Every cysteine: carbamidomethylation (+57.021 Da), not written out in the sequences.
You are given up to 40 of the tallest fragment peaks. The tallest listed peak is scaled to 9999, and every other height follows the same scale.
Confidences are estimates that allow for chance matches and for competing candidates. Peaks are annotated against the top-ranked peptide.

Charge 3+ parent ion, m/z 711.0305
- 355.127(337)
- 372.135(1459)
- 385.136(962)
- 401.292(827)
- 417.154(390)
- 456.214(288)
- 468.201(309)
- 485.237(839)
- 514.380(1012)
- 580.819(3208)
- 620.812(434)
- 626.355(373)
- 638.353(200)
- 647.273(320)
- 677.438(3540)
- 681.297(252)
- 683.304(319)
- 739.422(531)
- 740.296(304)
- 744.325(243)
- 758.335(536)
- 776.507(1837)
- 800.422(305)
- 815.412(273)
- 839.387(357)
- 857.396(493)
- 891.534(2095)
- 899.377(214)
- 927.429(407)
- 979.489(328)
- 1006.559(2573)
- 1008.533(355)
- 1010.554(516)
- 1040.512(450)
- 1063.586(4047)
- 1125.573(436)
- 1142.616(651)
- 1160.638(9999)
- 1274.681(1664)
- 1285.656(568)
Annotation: 1160.638 -> y10; 1063.586 -> y9; 677.438 -> y5; 580.819 -> y10++; 1006.559 -> y8; 891.534 -> y7; 776.507 -> y6; 1274.681 -> y11; 514.380 -> y4; 385.136 -> internal PGDD; 485.237 -> b4; 401.292 -> y3; 1142.616 -> y10-H2O; 758.335 -> b7; 857.396 -> b8; 839.387 -> b8-H2O; 1008.533 -> y18++; 355.127 -> b3-NH3; 647.273 -> internal PGDDVY; 683.304 -> b6-H2O; 815.412 -> y15-NH3++
Candidates, best first:
  DQQISEGVNPGDDVYIILR - confident
Modified residues: none
Chemical formula: C92H147N25O33
Precursor mass error: +4.9 ppm
Cleavages seen: 12 of 18
Measured neutral mass: 2130.070 Da
Stretches of unproven order: Q2-I4, S5-G7, I17-R19

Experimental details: Origin (species): Arabidopsis thaliana. Sample conditions: strain: Col-0; time: 2.5 weeks growth; medium: soil, 16 hour photoperiod. Cleaved with trypsin. The measurements were made on Q Exactive.